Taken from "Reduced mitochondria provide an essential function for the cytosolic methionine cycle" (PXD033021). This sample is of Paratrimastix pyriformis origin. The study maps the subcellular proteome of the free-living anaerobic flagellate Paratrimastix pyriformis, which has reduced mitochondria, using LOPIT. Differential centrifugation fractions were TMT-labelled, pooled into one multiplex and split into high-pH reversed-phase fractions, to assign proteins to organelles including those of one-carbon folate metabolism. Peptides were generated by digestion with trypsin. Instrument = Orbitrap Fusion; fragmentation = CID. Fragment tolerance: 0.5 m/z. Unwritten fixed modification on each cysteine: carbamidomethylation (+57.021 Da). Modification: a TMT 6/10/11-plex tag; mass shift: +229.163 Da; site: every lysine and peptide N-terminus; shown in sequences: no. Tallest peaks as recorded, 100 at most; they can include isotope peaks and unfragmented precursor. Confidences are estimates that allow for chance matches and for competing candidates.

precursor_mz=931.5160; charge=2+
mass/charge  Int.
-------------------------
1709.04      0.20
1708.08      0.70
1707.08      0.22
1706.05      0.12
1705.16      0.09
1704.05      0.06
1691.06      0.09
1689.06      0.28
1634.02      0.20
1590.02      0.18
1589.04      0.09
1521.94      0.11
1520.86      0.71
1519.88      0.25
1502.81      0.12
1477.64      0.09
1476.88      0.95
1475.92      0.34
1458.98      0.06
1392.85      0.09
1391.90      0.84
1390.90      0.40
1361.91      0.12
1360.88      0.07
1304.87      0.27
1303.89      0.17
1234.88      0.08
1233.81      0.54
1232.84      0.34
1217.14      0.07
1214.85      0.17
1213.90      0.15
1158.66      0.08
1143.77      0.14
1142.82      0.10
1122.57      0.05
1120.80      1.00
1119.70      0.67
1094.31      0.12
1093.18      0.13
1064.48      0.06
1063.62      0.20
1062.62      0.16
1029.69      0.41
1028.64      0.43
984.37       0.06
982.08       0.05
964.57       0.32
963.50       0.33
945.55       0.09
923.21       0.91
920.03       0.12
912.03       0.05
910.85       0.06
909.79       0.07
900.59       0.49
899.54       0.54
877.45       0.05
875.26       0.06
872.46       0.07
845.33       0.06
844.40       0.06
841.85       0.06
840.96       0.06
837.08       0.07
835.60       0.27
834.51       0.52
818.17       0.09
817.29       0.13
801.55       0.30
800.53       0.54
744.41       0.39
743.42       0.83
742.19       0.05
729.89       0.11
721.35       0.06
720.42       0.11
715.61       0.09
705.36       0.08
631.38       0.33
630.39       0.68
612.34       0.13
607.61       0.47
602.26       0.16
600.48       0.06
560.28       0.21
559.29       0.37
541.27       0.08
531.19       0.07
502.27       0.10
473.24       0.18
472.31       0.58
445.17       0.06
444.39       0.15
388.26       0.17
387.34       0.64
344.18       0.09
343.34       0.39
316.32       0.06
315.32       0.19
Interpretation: IESALGVENAFDIVR (prob. 99%)
Molecular formula: C80[13C]4H137N20[15N]O26
Precursor mass error: +1.4 ppm
Backbone bonds with an ion: 13 of 14
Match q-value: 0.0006
Protein's organism: Paratrimastix pyriformis
Cleavage: one end was not made by the enzyme
Residues whose order the peaks leave open: V14-R15
Matched peaks:
315.32  a1
343.34  b1
387.34  y3
388.26  y3 isotope
444.39  a2
472.31  b2
473.24  b2 isotope
502.27  y4
541.27  b3-H2O
559.29  b3
612.34  b4-H2O
630.39  b4
631.38  b4 isotope
715.61  a5
720.42  y6
721.35  y6 isotope
743.42  b5
744.41  b5 isotope
800.53  b6
801.55  b6 isotope
834.51  y7
835.60  y7 isotope
899.54  b7
945.55  y8-H2O
963.50  y8
1028.64  b8
1062.62  y9
1119.70  y10
1142.82  b9
1213.90  b10
1232.84  y11
1303.89  y12
1360.88  b11
1390.90  y13
1458.98  b12-NH3
1475.92  b12
1502.81  y14-NH3
1519.88  y14
1589.04  b13